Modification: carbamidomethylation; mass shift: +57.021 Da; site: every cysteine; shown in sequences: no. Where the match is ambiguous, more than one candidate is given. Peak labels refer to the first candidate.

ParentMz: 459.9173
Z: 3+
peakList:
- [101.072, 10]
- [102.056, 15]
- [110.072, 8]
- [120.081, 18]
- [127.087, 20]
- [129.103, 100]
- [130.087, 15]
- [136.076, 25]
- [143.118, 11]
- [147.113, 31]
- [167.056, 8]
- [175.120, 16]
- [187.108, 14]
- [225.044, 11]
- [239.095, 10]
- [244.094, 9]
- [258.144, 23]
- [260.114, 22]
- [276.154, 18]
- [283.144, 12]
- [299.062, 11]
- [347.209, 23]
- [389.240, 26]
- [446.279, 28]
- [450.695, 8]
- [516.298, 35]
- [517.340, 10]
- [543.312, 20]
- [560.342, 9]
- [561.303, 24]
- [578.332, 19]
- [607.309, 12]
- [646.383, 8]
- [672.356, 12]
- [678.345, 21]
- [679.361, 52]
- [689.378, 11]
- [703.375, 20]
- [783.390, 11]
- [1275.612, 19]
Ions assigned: 147.11 -> y1 +K; 276.15 -> y2 +E; 389.24 -> y3 +L; 560.34 -> y4 +K(carb); 689.38 -> y5 +E; 347.21 -> b3 +KFA; 446.28 -> b4 +V; 561.30 -> b5 +D; 129.10 -> y1-H2O; 130.09 -> y1-NH3; 258.14 -> y2-H2O; 543.31 -> y4-NH3; 672.36 -> y5-NH3; 607.31 -> b10-H2O 2+; 101.07 -> immonium Q; 102.06 -> immonium E; 120.08 -> immonium F
Plausible peptides:
1. KFAVDQEK(carb)LEK	probable
Modified residues: carbamylation on K8
Formula: C61H100N16O20
Explained intensity: 51%
Cleavages seen: 8 of 10
Source protein: Transaldolase (tal, A0A7H8U9B2)
Position in protein: 301-311
Organism: Enterobacter cloacae
Observed mass: 1376.730 Da
Residues the ladder does not order: K1-A3

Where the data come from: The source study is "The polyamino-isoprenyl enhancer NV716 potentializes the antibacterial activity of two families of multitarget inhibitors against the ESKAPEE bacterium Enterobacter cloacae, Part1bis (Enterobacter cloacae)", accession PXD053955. The sample comes from Enterobacter cloacae. Conditions of this sample: strain: ATCC 23355; material: cell lysate; extract: streptavidin enrichment of click-labelled proteins. The enzyme used for digestion was trypsin. Instrument of acquisition: Q Exactive Plus. Fragment peaks have been charge-reduced to 1+ wherever their charge could be determined.